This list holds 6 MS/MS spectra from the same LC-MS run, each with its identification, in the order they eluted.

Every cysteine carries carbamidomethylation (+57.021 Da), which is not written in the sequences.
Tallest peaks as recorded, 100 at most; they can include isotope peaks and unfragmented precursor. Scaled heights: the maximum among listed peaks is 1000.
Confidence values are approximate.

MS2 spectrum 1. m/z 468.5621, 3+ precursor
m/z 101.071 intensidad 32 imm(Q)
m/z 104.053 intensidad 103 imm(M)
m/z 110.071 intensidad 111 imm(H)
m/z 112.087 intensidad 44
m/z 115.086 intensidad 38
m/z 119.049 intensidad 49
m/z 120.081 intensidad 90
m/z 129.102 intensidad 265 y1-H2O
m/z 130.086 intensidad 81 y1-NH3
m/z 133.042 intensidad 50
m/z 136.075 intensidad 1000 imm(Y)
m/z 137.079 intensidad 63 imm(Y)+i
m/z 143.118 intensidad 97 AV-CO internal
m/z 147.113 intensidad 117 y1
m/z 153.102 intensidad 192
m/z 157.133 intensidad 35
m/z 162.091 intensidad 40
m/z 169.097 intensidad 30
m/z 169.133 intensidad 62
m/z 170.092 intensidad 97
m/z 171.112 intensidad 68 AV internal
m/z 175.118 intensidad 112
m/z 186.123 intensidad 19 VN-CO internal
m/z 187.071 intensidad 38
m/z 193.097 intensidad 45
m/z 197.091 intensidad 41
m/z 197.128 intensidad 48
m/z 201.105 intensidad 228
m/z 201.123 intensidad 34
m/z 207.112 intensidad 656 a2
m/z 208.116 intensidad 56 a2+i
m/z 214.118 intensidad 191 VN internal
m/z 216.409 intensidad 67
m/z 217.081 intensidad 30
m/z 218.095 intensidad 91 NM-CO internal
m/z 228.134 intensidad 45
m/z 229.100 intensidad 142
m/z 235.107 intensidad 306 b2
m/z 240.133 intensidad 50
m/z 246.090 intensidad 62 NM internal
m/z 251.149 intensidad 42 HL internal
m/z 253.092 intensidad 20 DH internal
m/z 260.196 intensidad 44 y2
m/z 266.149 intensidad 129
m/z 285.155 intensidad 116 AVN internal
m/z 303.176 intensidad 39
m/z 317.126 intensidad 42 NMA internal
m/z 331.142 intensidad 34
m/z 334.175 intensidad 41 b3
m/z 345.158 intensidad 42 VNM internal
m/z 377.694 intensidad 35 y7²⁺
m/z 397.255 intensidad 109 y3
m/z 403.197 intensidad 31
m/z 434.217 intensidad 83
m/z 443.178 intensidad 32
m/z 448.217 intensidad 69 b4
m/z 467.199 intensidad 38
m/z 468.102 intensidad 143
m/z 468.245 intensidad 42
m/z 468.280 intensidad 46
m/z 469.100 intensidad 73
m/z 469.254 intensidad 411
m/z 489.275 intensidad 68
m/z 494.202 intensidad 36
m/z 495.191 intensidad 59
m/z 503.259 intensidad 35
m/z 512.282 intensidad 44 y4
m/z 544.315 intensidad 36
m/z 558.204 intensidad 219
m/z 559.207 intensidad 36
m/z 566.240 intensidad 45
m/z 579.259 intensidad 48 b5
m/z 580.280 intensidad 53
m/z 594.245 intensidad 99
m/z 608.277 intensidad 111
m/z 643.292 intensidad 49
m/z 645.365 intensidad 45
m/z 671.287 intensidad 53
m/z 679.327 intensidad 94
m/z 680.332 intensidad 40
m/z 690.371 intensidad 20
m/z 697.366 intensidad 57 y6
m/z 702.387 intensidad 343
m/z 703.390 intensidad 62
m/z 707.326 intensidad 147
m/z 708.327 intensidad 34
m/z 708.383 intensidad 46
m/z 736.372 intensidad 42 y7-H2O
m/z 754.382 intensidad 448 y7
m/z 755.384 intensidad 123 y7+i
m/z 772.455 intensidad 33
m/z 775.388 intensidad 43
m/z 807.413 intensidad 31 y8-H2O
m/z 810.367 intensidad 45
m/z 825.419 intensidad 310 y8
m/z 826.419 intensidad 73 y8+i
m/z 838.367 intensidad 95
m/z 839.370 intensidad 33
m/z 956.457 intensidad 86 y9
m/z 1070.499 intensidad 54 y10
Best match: YAVNMAGGQDHLK 99%

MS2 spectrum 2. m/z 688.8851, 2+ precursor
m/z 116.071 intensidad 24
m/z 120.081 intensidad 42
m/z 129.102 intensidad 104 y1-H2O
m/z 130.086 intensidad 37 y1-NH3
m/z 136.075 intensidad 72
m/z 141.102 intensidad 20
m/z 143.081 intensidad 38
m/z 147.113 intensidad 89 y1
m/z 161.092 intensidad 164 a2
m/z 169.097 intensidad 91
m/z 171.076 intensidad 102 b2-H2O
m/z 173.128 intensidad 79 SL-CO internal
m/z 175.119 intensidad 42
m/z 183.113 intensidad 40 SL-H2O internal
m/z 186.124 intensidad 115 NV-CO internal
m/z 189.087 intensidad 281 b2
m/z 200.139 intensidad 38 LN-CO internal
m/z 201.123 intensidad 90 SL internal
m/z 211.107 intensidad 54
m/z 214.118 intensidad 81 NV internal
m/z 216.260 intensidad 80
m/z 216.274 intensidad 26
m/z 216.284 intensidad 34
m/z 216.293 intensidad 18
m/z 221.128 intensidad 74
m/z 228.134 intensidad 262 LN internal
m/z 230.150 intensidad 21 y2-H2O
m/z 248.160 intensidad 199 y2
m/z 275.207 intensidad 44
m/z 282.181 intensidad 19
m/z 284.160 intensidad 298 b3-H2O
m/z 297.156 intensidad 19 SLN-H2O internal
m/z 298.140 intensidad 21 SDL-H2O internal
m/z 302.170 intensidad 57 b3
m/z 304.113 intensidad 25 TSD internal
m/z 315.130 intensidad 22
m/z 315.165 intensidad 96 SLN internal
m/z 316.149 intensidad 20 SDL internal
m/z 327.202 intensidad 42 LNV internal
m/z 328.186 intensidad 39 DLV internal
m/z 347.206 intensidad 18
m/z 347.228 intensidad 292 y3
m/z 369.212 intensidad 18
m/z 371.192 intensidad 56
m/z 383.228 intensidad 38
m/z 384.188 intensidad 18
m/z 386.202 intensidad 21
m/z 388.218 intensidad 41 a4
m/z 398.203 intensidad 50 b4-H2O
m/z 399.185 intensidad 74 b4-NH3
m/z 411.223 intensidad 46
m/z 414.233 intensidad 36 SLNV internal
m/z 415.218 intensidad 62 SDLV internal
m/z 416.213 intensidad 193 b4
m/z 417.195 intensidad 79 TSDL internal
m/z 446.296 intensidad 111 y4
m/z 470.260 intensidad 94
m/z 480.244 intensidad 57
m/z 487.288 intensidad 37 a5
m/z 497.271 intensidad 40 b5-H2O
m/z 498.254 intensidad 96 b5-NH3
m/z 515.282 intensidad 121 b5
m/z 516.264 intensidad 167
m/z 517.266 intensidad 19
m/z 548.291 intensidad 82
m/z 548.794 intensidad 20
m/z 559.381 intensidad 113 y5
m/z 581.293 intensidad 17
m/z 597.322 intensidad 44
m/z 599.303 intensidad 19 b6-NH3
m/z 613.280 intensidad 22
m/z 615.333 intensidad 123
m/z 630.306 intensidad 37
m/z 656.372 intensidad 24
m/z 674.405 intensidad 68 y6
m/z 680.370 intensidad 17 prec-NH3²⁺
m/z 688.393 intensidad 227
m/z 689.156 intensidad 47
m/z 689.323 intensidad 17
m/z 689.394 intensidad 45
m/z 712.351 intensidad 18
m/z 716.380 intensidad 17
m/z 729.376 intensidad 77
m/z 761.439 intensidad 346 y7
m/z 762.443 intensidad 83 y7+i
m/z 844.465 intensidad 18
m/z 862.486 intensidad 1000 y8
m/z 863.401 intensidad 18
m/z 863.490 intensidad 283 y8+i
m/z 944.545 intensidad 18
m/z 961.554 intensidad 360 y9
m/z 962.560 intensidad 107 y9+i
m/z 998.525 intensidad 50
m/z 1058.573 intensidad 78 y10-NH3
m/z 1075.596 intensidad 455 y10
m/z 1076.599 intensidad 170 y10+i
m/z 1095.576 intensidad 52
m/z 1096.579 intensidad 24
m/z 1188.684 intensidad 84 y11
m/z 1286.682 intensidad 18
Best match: TSLNVTSDLVVTK 99%

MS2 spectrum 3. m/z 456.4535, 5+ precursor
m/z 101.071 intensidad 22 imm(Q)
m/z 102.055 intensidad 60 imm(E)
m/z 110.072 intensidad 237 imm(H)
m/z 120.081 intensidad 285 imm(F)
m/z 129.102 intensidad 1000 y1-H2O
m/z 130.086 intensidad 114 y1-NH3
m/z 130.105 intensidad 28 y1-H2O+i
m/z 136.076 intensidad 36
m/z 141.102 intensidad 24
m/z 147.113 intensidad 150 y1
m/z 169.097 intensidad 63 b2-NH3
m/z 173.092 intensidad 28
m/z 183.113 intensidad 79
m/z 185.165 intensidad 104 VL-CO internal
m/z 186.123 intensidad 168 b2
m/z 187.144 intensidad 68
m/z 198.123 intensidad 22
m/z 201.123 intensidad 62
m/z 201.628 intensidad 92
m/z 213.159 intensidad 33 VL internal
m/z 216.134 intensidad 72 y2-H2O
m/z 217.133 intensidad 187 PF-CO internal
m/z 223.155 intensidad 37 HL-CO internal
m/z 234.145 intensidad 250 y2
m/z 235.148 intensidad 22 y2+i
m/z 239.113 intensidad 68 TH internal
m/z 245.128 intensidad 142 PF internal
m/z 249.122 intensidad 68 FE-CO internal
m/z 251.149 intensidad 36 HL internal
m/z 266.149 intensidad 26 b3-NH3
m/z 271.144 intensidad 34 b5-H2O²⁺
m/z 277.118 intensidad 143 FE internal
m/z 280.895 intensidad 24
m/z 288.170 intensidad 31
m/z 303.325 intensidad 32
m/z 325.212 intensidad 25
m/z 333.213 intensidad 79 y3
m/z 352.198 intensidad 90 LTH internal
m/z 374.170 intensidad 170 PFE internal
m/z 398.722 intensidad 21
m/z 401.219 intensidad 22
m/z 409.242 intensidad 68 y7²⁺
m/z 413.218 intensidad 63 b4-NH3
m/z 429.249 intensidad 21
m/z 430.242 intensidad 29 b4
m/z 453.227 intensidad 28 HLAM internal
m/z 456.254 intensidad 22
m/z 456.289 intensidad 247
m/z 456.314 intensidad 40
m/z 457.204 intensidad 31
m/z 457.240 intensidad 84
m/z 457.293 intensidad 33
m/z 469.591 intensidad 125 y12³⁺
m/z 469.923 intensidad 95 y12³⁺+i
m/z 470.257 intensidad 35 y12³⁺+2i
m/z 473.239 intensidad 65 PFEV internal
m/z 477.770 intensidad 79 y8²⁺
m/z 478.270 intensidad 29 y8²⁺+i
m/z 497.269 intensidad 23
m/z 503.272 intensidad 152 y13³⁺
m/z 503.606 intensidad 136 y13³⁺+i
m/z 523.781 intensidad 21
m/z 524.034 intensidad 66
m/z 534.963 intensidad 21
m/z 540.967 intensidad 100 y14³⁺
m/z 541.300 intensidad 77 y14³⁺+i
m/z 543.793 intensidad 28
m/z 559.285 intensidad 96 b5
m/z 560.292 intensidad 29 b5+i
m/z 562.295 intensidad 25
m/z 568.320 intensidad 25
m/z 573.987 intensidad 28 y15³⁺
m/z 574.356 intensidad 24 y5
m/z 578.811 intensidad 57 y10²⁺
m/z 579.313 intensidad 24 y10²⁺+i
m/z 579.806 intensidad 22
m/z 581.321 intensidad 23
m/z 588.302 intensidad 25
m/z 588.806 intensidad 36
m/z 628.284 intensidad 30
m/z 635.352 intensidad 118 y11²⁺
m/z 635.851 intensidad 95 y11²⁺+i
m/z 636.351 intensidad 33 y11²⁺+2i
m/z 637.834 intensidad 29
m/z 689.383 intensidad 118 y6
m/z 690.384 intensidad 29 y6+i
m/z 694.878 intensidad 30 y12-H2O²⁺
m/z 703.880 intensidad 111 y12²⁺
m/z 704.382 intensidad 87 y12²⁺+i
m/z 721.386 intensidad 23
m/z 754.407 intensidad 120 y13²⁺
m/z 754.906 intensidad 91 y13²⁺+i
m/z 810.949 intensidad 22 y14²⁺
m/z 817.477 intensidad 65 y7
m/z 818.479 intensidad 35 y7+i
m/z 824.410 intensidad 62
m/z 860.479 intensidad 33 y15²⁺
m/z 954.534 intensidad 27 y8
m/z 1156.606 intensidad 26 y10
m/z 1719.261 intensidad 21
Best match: GKPFEVLTHLAMHKDQIVSK 99%

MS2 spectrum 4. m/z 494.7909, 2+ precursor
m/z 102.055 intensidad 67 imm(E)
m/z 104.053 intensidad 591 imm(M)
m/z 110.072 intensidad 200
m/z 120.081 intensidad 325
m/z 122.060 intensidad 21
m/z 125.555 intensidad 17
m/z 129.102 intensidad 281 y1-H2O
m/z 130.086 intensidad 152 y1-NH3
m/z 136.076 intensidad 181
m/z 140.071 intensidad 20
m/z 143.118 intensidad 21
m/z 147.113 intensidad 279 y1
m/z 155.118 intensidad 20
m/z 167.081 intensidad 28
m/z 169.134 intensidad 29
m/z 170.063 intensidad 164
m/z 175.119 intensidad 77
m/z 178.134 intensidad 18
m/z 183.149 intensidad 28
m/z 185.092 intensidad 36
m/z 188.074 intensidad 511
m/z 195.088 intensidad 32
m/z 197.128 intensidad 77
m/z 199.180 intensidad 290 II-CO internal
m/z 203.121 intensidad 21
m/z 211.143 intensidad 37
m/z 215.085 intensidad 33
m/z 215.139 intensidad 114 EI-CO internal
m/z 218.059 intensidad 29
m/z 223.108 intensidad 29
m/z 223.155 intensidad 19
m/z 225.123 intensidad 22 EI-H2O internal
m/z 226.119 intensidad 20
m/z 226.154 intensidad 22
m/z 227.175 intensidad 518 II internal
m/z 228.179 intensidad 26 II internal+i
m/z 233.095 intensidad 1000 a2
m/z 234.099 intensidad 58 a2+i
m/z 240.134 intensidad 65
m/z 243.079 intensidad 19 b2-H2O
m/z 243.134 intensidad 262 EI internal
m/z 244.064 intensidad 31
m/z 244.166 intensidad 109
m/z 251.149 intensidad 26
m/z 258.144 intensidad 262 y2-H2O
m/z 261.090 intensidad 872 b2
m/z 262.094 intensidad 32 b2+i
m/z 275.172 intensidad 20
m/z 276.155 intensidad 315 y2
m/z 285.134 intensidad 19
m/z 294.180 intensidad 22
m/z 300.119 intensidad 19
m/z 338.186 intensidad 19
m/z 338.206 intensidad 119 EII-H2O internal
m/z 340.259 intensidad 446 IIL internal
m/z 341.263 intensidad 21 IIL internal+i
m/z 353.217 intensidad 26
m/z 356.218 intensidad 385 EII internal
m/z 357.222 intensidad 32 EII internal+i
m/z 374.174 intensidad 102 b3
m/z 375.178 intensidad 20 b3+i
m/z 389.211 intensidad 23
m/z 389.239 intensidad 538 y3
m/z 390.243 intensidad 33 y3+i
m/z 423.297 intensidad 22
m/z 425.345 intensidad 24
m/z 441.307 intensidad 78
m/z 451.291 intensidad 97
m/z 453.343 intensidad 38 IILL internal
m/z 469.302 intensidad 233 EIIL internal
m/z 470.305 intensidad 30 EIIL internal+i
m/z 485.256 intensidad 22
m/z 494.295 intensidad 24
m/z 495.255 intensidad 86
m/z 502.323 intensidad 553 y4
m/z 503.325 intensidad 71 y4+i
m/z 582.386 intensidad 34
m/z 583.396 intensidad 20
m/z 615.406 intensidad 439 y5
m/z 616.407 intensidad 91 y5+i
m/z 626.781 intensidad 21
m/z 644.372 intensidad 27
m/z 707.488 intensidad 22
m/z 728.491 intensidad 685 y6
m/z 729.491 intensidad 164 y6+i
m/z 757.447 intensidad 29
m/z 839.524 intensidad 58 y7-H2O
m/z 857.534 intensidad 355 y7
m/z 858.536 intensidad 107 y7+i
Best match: MEIILLEK 99%

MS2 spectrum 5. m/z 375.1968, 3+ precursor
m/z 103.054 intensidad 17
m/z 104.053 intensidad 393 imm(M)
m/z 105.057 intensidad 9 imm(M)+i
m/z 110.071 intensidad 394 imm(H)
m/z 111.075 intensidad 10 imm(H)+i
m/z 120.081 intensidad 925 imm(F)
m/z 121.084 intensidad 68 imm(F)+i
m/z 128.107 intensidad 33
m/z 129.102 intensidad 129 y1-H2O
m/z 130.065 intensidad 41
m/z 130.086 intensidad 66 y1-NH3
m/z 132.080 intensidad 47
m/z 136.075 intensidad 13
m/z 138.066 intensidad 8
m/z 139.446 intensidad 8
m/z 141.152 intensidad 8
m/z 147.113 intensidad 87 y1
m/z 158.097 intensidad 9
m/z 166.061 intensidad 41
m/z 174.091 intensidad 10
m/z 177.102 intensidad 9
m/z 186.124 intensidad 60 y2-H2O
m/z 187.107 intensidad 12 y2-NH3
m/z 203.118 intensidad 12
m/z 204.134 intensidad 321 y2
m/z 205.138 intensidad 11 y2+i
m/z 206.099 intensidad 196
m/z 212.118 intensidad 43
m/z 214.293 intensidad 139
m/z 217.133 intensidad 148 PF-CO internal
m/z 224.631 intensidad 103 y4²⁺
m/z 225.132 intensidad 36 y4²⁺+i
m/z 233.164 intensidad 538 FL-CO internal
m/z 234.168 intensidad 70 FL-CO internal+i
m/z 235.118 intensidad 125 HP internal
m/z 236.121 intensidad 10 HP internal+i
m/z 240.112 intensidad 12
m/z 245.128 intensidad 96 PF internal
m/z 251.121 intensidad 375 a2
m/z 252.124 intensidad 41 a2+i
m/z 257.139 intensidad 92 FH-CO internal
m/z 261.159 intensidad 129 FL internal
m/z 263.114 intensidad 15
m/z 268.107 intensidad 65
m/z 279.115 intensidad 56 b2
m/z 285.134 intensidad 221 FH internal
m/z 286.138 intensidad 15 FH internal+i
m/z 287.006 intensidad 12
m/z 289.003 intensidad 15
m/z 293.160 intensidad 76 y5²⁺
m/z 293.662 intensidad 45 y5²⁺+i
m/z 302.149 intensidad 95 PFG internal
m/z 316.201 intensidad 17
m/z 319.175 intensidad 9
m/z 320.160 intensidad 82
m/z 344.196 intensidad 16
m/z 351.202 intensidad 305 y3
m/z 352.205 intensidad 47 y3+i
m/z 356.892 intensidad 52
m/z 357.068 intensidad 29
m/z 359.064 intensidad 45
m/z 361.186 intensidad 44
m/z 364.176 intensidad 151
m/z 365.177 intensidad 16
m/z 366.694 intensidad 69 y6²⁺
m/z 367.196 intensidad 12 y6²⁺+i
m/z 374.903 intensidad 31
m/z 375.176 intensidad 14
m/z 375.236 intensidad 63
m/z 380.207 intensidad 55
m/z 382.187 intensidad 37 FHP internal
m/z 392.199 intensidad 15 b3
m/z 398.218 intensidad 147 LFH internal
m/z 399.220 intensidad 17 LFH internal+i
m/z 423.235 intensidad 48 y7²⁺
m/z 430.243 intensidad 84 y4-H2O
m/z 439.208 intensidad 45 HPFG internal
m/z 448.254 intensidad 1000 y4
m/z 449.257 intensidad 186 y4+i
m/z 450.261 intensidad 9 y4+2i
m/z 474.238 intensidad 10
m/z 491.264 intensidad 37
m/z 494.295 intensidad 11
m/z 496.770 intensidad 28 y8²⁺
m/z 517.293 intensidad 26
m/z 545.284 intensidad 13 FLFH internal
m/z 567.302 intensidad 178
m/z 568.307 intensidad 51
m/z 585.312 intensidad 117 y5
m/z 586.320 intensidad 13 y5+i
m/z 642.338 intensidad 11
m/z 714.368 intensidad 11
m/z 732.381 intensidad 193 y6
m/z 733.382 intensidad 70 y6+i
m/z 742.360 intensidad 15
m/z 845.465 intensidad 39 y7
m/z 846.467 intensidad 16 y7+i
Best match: MFLFHPFGK 99%

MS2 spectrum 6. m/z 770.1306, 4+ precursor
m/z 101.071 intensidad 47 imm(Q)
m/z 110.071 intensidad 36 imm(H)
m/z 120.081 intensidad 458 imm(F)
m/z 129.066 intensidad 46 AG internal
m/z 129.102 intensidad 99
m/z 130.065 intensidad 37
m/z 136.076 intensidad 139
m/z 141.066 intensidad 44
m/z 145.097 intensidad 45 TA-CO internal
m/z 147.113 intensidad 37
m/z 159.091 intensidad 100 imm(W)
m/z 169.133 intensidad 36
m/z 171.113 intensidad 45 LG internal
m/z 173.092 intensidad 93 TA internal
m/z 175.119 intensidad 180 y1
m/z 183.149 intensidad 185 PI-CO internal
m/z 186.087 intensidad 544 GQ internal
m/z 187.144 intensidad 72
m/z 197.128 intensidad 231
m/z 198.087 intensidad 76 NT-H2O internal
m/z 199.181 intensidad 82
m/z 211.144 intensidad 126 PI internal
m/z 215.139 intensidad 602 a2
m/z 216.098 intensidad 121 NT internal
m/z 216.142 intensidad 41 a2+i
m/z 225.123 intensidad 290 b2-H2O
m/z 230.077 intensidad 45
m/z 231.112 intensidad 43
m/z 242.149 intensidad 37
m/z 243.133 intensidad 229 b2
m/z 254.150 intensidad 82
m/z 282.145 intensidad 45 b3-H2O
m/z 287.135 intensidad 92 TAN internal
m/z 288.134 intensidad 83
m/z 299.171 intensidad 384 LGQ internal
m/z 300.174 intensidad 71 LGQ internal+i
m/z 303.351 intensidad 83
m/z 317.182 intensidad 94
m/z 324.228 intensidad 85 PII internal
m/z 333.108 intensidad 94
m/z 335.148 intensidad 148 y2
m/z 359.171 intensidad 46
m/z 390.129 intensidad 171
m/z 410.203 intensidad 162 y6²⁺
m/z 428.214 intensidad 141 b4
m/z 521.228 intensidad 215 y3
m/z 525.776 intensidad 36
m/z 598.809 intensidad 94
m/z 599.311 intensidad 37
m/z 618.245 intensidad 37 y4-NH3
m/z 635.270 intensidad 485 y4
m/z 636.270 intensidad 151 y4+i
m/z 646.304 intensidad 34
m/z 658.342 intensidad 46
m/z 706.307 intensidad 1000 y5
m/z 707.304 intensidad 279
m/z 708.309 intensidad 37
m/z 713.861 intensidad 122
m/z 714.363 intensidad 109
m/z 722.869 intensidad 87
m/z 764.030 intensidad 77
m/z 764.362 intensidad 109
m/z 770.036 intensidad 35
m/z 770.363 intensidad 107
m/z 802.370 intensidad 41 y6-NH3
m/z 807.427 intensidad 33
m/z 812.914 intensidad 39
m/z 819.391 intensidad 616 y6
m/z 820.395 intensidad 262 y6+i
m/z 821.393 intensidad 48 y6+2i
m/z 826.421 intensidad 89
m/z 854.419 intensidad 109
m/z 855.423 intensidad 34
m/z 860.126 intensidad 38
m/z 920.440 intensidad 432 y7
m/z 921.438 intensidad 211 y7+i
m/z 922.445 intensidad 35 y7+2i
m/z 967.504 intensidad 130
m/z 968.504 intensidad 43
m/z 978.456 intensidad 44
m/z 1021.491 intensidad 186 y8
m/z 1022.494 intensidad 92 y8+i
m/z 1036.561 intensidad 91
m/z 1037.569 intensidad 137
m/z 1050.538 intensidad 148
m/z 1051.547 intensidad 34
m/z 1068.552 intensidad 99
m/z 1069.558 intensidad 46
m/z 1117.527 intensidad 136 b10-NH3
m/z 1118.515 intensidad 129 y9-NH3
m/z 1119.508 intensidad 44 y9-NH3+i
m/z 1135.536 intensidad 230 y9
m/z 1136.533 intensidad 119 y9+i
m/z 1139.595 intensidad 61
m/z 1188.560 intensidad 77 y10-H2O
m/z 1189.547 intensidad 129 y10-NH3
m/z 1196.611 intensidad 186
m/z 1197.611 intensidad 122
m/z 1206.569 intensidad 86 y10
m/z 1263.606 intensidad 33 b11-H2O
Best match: ELGQPIIMHDFLTAGFTANTTLANWCR 99%

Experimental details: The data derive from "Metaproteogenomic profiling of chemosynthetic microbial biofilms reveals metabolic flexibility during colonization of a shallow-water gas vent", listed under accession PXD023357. Conditions of this sample: organism: microbial mat metagenome (Epsilon- and Gammaproteobacteria); material: filamentous microbial biofilm; setting: shallow-water marine gas vent, about 3 m depth; extract: total protein, Laemmli buffer and urea, in-gel trypsin digest; method: label-free nanoLC-MS/MS, C18, Q Exactive HF, data-dependent acquisition. The digestion used trypsin.